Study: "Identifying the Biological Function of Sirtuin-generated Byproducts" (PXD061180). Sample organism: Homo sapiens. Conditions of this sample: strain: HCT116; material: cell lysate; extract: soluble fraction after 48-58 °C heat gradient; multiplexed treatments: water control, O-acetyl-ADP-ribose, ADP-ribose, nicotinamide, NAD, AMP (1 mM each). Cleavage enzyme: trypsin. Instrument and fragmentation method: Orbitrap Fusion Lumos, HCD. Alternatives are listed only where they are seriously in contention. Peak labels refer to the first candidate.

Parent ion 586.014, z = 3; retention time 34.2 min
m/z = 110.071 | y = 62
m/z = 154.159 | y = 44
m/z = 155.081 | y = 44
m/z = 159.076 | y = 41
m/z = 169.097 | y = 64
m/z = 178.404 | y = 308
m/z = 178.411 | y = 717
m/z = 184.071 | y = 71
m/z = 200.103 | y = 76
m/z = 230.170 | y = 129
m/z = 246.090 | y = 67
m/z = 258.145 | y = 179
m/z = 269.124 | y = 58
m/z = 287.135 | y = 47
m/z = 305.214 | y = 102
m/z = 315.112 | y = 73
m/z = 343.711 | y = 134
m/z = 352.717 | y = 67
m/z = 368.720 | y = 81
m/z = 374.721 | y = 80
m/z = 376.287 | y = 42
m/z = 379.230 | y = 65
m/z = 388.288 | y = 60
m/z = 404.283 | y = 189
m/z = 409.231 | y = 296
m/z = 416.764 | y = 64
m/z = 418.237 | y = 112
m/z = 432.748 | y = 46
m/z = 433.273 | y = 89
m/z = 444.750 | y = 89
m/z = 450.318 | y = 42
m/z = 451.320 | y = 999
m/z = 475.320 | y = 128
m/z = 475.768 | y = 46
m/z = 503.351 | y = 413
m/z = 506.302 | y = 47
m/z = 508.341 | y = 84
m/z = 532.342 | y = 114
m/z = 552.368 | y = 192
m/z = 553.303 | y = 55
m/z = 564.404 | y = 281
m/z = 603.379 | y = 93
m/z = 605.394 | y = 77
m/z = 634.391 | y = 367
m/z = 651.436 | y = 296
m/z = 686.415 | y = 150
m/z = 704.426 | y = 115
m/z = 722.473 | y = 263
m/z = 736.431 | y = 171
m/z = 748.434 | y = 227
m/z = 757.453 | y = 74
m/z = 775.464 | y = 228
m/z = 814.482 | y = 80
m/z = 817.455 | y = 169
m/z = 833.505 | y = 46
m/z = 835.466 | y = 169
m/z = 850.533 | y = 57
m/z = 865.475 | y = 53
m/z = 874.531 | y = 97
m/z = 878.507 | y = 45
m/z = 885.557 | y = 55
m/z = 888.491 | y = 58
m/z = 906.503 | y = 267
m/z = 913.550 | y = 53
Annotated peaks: 451.320: y1 +K(tmtpro), 564.404: y2 +I, 651.436: y3 +S, 722.473: y4 +A, 850.533: y5 +Q, 404.283: b1 +(tmtpro)-V, 503.351: b2 +V, 634.391: b3 +M, 748.434: b4 +N, 835.466: b5 +S, 906.503: b6 +A, 833.505: y5-17, 416.764: y5-18^2, 817.455: b5-18, 888.491: b6-18, 376.287: a1, 878.507: a6, 159.076: internal SA, 200.103: internal AQ, 246.090: internal MN, 269.124: internal SAQ-18, 287.135: internal SAQ, 305.214: cleaved tag
Plausible peptides:
- (tmtpro)-VVMNSAQASIK(tmtpro) - 99%
Modified residues: a TMTpro tag on the N-terminus and a TMTpro tag on K11
Formula: C64[13C]14H136N16[15N]4O22S
Calculated monoisotopic mass: 1755.0210 Da
Backbone bonds with an ion: 10 of 10
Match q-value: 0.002
Protein's organism: Homo sapiens